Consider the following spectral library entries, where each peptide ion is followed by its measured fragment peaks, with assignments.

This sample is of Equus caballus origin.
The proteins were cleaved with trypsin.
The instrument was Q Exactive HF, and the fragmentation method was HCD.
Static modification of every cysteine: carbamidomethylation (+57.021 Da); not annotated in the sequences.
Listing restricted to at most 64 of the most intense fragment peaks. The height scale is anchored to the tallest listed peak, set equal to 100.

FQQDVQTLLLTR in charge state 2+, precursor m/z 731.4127
mz 101.0719 intens 13 [Imm-Q]
mz 102.0558 intens 7
mz 110.0721 intens 12
mz 120.0816 intens 100 [Imm-F]
mz 129.1031 intens 12
mz 130.0662 intens 4
mz 130.0870 intens 8
mz 136.0764 intens 14
mz 143.1187 intens 14
mz 147.1136 intens 12
mz 159.0923 intens 11
mz 165.1031 intens 35
mz 171.1136 intens 14
mz 173.1291 intens 6
mz 175.1199 intens 15 [y1]
mz 183.1503 intens 5
mz 187.1084 intens 6
mz 197.1297 intens 3
mz 201.1245 intens 9
mz 212.1048 intens 3
mz 216.1004 intens 3 [int. QD-CO]
mz 219.1503 intens 4
mz 228.1348 intens 3 [int. VQ]
mz 229.1191 intens 3
mz 240.0986 intens 3
mz 242.0816 intens 4
mz 242.1510 intens 3
mz 244.0928 intens 5 [int. QD]
mz 244.1664 intens 4
mz 248.1394 intens 3 [a2]
mz 259.1096 intens 14 [b2-NH3]
mz 276.1357 intens 35 [b2]
mz 276.1679 intens 8 [y2]
mz 288.1360 intens 3
mz 300.1571 intens 6
mz 343.1624 intens 5 [int. QDV]
mz 355.1257 intens 5
mz 389.2533 intens 11 [y3]
mz 404.1956 intens 6 [b3]
mz 426.2006 intens 4
mz 428.2879 intens 5
mz 454.1931 intens 3
mz 502.2018 intens 3
mz 502.3379 intens 12 [y4]
mz 519.2206 intens 5 [b4]
mz 570.3274 intens 3
mz 584.8422 intens 6 [y10-H2O²⁺]
mz 610.3174 intens 3
mz 615.4225 intens 8 [y5]
mz 648.8702 intens 8 [y11-H2O²⁺]
mz 705.3911 intens 3
mz 714.3988 intens 3
mz 716.4694 intens 19 [y6]
mz 820.4631 intens 4
mz 827.5191 intens 3
mz 844.5294 intens 33 [y7]
mz 916.4553 intens 8
mz 917.4711 intens 3
mz 943.6005 intens 19 [y8]
mz 1020.5071 intens 3
mz 1058.6246 intens 28 [y9]
mz 1169.6648 intens 8 [y10-NH3]
mz 1186.6841 intens 44 [y10]
mz 1297.7185 intens 5 [y11-NH3]
ID confidence: 99%

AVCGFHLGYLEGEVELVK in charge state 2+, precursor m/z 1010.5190
mz 143.1181 intens 22 [a2]
mz 147.1137 intens 74 [y1]
mz 159.0924 intens 19
mz 168.0665 intens 18
mz 171.1142 intens 23 [b2]
mz 175.1202 intens 31
mz 201.1245 intens 21 [int. EV-CO]
mz 204.0876 intens 27
mz 215.1395 intens 15 [int. LE-CO]
mz 229.1196 intens 23 [int. EV]
mz 243.1344 intens 13 [int. LE]
mz 246.1827 intens 54 [y2]
mz 251.1511 intens 13 [int. HL]
mz 359.2682 intens 32 [y3]
mz 388.1649 intens 13 [b4]
mz 478.2411 intens 14
mz 488.3123 intens 30 [y4]
mz 506.2376 intens 20
mz 587.3774 intens 20 [y5]
mz 644.3013 intens 43 [a6]
mz 672.2953 intens 73 [b6]
mz 702.4131 intens 37
mz 717.3306 intens 47 [b13²⁺]
mz 743.4047 intens 28 [y13²⁺]
mz 757.3856 intens 28 [a7]
mz 766.8622 intens 15 [b14²⁺]
mz 767.3709 intens 18 [b7-H2O]
mz 773.4473 intens 24 [y7]
mz 785.3809 intens 63 [b7]
mz 831.3868 intens 14 [b15²⁺]
mz 842.4011 intens 19 [b8]
mz 877.4017 intens 13
mz 902.4893 intens 19 [y8]
mz 925.4640 intens 30 [y16²⁺]
mz 990.4764 intens 14
mz 1001.5202 intens 17 [precursor-H2O²⁺]
mz 1002.0031 intens 17 [precursor-NH3²⁺]
mz 1005.4650 intens 33 [b9]
mz 1015.5791 intens 23 [y9]
mz 1019.4808 intens 15
mz 1021.5836 intens 36
mz 1118.5398 intens 37 [b10]
mz 1119.5671 intens 17
mz 1158.5775 intens 35
mz 1172.6456 intens 15
mz 1178.6500 intens 17 [y10]
mz 1194.5728 intens 13
mz 1235.6581 intens 100 [y11]
mz 1247.5951 intens 41 [b11]
mz 1261.6211 intens 22
mz 1263.5601 intens 14
mz 1271.7273 intens 19
mz 1295.6254 intens 20
mz 1304.6062 intens 16 [b12]
mz 1305.6306 intens 14
mz 1348.7449 intens 55 [y12]
mz 1415.6560 intens 19 [b13-H2O]
mz 1433.6650 intens 54 [b13]
mz 1485.8071 intens 33 [y13]
mz 1495.7427 intens 25
mz 1532.7295 intens 24 [b14]
mz 1623.9542 intens 18
mz 1661.7756 intens 48 [b15]
mz 1774.8685 intens 26 [b16]
ID confidence: 99%

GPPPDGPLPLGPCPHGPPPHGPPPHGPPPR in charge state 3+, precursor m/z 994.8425
mz 224.1397 intens 4 [a3]
mz 252.1355 intens 29 [b3]
mz 310.1413 intens 14 [int. PPD]
mz 407.1938 intens 5 [int. PPPD]
mz 418.2094 intens 10
mz 464.2157 intens 27 [b5]
mz 466.2797 intens 9 [y4]
mz 503.2226 intens 4 [b6-H2O]
mz 521.2369 intens 8 [b6]
mz 523.3017 intens 12 [y5]
mz 577.3010 intens 6 [int. PPDGPL]
mz 670.3558 intens 12 [y13²⁺]
mz 713.3634 intens 8 [b8-H2O]
mz 718.8836 intens 26 [y14²⁺]
mz 731.3740 intens 13 [b8]
mz 739.4077 intens 4
mz 747.3954 intens 19 [y15²⁺]
mz 751.3832 intens 8
mz 816.3973 intens 5
mz 840.4384 intens 7
mz 854.4622 intens 6 [y8]
mz 864.4493 intens 10 [y17²⁺]
mz 911.1314 intens 6 [y27³⁺]
mz 911.4594 intens 12 [y27³⁺ 13C]
mz 911.7825 intens 6
mz 937.4817 intens 5
mz 941.5204 intens 5 [b10]
mz 943.4808 intens 100 [y28³⁺]
mz 944.4727 intens 31 [y18²⁺]
mz 951.5196 intens 23 [y9]
mz 975.8338 intens 9 [y29³⁺]
mz 976.8186 intens 4
mz 988.4961 intens 8
mz 989.1701 intens 13 [precursor-NH3³⁺]
mz 992.9937 intens 10 [y19²⁺]
mz 1008.5399 intens 28 [y10]
mz 1016.5018 intens 5 [b21²⁺]
mz 1021.5050 intens 23 [y20²⁺]
mz 1078.5470 intens 5
mz 1083.5382 intens 5
mz 1126.5786 intens 69 [y22²⁺]
mz 1128.0282 intens 9
mz 1145.6053 intens 4 [y11]
mz 1183.1055 intens 5 [y23²⁺]
mz 1231.6454 intens 30 [y24²⁺]
mz 1233.1187 intens 5
mz 1242.6571 intens 11 [y12]
mz 1251.6385 intens 5 [y25-NH3²⁺]
mz 1260.1503 intens 91 [y25²⁺]
mz 1317.6628 intens 16 [y26²⁺]
mz 1335.6639 intens 7
mz 1339.7091 intens 18 [y13]
mz 1357.1943 intens 6 [y27-H2O²⁺]
mz 1366.1921 intens 76 [y27²⁺]
mz 1378.7501 intens 16
mz 1392.6791 intens 10
mz 1405.7417 intens 6
mz 1406.2073 intens 12 [y28-NH3²⁺]
mz 1414.7161 intens 97 [y28²⁺]
mz 1436.7598 intens 20 [y14]
mz 1489.7306 intens 10 [b15]
mz 1493.7810 intens 16 [y15]
mz 1546.7524 intens 11 [b16]
mz 1727.8844 intens 4 [y17]
ID confidence: 99%

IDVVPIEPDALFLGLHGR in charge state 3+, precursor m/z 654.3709
mz 136.0766 intens 7
mz 143.1188 intens 9 [int. LG-CO]
mz 147.1135 intens 4
mz 159.0924 intens 6
mz 171.1138 intens 9 [int. LG]
mz 171.1500 intens 9
mz 175.1196 intens 6 [y1]
mz 183.1137 intens 7
mz 183.1502 intens 61 [int. PI-CO]
mz 187.1086 intens 4 [int. DV-CO]
mz 197.1300 intens 4 [int. VP]
mz 201.1244 intens 23 [a2]
mz 211.1452 intens 46 [int. PI]
mz 215.1046 intens 5 [int. DV]
mz 215.1398 intens 14 [int. IE-CO]
mz 228.1354 intens 4
mz 229.1193 intens 62 [b2]
mz 232.1411 intens 7 [y2]
mz 243.1348 intens 10 [int. IE]
mz 284.1267 intens 7 [int. PDA]
mz 300.1563 intens 12 [int. DAL]
mz 300.1931 intens 9 [a3]
mz 312.1928 intens 4
mz 314.1725 intens 4 [int. DVV]
mz 324.1219 intens 5
mz 328.1883 intens 69 [b3]
mz 340.1886 intens 43 [int. PIE]
mz 369.2024 intens 11 [y3]
mz 395.1577 intens 7
mz 397.2088 intens 4 [int. PDAL]
mz 399.2656 intens 6
mz 427.2589 intens 4 [b4]
mz 447.2259 intens 5 [int. DALF]
mz 482.2838 intens 5 [y4]
mz 508.2395 intens 5
mz 512.2878 intens 4
mz 539.3072 intens 28 [y5]
mz 598.3349 intens 21 [y11²⁺]
mz 623.3007 intens 5
mz 652.3914 intens 21 [y6]
mz 662.8574 intens 7 [y12²⁺]
mz 674.4152 intens 5
mz 675.4272 intens 4
mz 736.3872 intens 6
mz 748.3882 intens 5
mz 763.4481 intens 24
mz 767.9255 intens 20 [y14²⁺]
mz 799.4608 intens 28 [y7]
mz 860.4979 intens 5
mz 861.4885 intens 15
mz 862.5090 intens 14
mz 912.5464 intens 13 [y8]
mz 983.5836 intens 15 [y9]
mz 1008.5579 intens 6
mz 1009.5839 intens 8
mz 1065.5717 intens 11
mz 1079.6019 intens 9
mz 1098.6202 intens 6 [y10]
mz 1178.6493 intens 4
mz 1194.6194 intens 4
mz 1195.6627 intens 100 [y11]
mz 1306.6885 intens 4 [y12-H2O]
mz 1324.7058 intens 21 [y12]
mz 1437.7943 intens 4 [y13]
ID confidence: 99%

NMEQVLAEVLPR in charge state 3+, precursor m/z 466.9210
mz 101.0719 intens 7 [Imm-Q]
mz 102.0558 intens 28 [Imm-E]
mz 110.0720 intens 4
mz 120.0817 intens 20
mz 129.1029 intens 5
mz 136.0765 intens 5
mz 143.1187 intens 4
mz 147.0774 intens 3
mz 147.1135 intens 4
mz 153.0668 intens 4
mz 157.1343 intens 6 [int. LA-CO]
mz 158.0932 intens 3 [y1-NH3]
mz 170.0934 intens 15
mz 173.0929 intens 11 [int. AE-CO]
mz 175.1198 intens 24 [y1]
mz 183.1140 intens 8
mz 185.1295 intens 5 [int. LA]
mz 185.1657 intens 8 [int. VL-CO]
mz 187.1451 intens 35
mz 201.0884 intens 18 [int. AE]
mz 201.1232 intens 7
mz 213.1612 intens 6 [int. VL]
mz 215.1400 intens 8
mz 218.0969 intens 17 [a2]
mz 228.1353 intens 6 [int. QV]
mz 229.0657 intens 3 [b2-NH3]
mz 240.0997 intens 9 [int. EQ-H2O]
mz 244.1669 intens 16
mz 246.0922 intens 28 [b2]
mz 255.1467 intens 29 [y2-NH3]
mz 258.1099 intens 16 [int. EQ]
mz 272.1731 intens 54 [y2]
mz 300.1583 intens 8 [int. AEV]
mz 324.1952 intens 4
mz 339.1681 intens 8 [int. EQV-H2O]
mz 357.1771 intens 7 [int. EQV]
mz 362.1725 intens 4
mz 368.2311 intens 5 [y3-NH3]
mz 375.1353 intens 21 [b3]
mz 385.2577 intens 42 [y3]
mz 389.1497 intens 7 [int. MEQ]
mz 392.1617 intens 8
mz 399.1365 intens 6
mz 469.1403 intens 4
mz 484.3264 intens 69 [y4]
mz 486.1690 intens 4 [b4-NH3]
mz 488.2190 intens 4 [int. MEQV]
mz 498.2038 intens 3
mz 503.1935 intens 38 [b4]
mz 568.2103 intens 4
mz 574.2643 intens 5 [a5]
mz 584.2557 intens 4 [b5-H2O]
mz 585.2375 intens 10 [b5-NH3]
mz 595.3619 intens 9 [y5-H2O]
mz 602.2622 intens 39 [b5]
mz 613.3698 intens 65 [y5]
mz 619.3477 intens 4
mz 660.4071 intens 4
mz 666.3918 intens 4 [y6-H2O]
mz 684.4068 intens 100 [y6]
mz 715.3490 intens 6 [b6]
mz 718.4150 intens 11
mz 797.4912 intens 16 [y7]
mz 896.5604 intens 4 [y8]
ID confidence: 99%